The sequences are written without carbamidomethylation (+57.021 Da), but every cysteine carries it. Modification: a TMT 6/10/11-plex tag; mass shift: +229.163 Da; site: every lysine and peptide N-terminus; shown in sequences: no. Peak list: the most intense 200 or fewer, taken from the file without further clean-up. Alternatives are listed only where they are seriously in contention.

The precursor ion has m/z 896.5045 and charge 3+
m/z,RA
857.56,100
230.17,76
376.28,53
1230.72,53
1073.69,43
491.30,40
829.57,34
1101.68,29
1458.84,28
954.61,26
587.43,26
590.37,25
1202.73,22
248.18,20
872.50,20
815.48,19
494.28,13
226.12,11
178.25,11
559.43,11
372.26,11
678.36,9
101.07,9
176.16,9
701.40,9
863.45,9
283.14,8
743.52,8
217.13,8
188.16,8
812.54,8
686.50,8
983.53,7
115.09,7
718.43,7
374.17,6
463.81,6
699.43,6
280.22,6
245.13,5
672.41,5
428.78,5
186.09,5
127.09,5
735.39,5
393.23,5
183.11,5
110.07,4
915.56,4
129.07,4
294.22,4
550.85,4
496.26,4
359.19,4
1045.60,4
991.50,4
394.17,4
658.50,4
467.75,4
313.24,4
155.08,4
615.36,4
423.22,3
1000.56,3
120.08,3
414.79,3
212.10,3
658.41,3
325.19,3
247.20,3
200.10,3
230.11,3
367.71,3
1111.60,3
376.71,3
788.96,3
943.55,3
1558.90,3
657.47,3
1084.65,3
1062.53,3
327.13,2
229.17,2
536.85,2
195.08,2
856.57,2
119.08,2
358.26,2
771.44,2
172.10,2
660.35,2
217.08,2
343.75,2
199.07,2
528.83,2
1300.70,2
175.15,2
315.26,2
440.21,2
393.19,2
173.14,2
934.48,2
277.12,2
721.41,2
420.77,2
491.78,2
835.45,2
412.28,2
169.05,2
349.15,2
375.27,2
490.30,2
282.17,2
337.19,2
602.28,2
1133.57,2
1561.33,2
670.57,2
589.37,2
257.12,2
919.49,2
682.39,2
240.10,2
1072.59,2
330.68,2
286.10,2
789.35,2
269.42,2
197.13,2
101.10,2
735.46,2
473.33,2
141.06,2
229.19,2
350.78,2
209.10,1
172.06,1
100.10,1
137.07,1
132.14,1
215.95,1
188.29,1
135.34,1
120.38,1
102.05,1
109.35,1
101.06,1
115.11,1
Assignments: 101.07 [imm(Q)]; 186.09 [int. QG]; 199.07 [int. DT-H2O]; 212.10 [int. NP]; 217.08 [int. DT]; 217.13 [int. PF-CO]; 226.12 [int. PQ]; 230.11 [int. TQ]; 230.17 [whole tag]; 245.13 [int. PF]; 257.12 [int. QQ]; 277.12 [int. FE]; 283.14 [int. QGP]; 294.22 [b(1)++]; 325.19 [int. PQV]; 343.75 [b(2)++]; 358.26 [y(1)-H2O]; 372.26 [b(3)++]; 374.17 [int. PFE]; 376.28 [y(1)]; 420.77 [b(4)-NH3++]; 440.21 [int. PQVD]; 491.30 [y(2)]; 491.78 [y(7)-H2O++]; 559.43 [a(1)]; 587.43 [b(1)]; 590.37 [y(3)]; 602.28 [int. PFELD]; 658.50 [a(2)]; 672.41 [b(8)++]; 686.50 [b(2)]; 701.40 [y(4)-NH3]; 718.43 [y(4)]; 721.41 [b(9)-NH3++]; 743.52 [b(3)]; 771.44 [b(10)-H2O++]; 815.48 [y(5)]; 829.57 [a(4)]; 857.56 [b(4)]; 872.50 [y(6)]; 954.61 [b(5)]; 983.53 [y(7)-NH3]; 1000.56 [y(7)]; 1073.69 [a(6)]; 1084.65 [b(6)-NH3]; 1101.68 [b(6)]; 1111.60 [y(8)-NH3]; 1202.73 [a(7)]; 1230.72 [b(7)]; 1458.84 [b(9)]
Rank 1: KVGNPFELDTQQGPQVDK (prob. 99%)
PTMs: only the fixed ones
Elemental formula: C111[13C]12H198N27[15N]3O36
Calculated monoisotopic mass: 2686.4899 Da
Error: +0.7 ppm
Share of listed intensity explained: 70%
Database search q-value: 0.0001
Species: Homo sapiens
Order not fixed by the main ion series: T10-Q11

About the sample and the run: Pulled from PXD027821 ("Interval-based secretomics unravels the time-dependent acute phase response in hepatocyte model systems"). The sample material stems from Homo sapiens. Conditions of this sample: material: secretome (cell culture supernatant). Digestion was done with trypsin. Instrument | Q Exactive.